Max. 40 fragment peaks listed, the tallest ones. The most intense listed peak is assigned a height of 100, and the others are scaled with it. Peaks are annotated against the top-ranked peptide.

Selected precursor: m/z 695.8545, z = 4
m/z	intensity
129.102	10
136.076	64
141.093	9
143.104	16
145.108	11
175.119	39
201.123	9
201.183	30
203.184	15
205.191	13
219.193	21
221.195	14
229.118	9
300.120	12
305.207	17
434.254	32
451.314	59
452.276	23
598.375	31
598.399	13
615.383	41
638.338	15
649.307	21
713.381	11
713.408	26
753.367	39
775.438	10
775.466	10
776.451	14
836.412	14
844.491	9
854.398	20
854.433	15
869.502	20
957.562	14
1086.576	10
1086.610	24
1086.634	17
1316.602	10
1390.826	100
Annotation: y1 +K[iTRAQ8plex] 451.314, y2 +F 598.375, y3 +D 713.408, y5 +GV 869.502, b1 +[iTRAQ8plex]-F 452.276, b3 +AD 638.338, b4 +D 753.367, b5 +T 854.398, b5-H2O 836.412, b9-H2O 1316.602, immonium Y 136.076, tag ion 305.207
Peptide matches:
- [iTRAQ8plex]-FADDTYTESYISTIGVDFK[iTRAQ8plex] 0.90
Molecular formula: C113[13C]14H190N26[15N]2O41
Matched intensity: 38%
Bonds covered: 8 of 18
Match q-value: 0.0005
Order not shown by the fragments: A2-D3, Y6-I14, G15-V16

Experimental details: The sample was prepared from Felis catus. Sample conditions: time: 7 days post-infection. The proteins were cleaved with trypsin. Instrument of acquisition: TripleTOF 5600.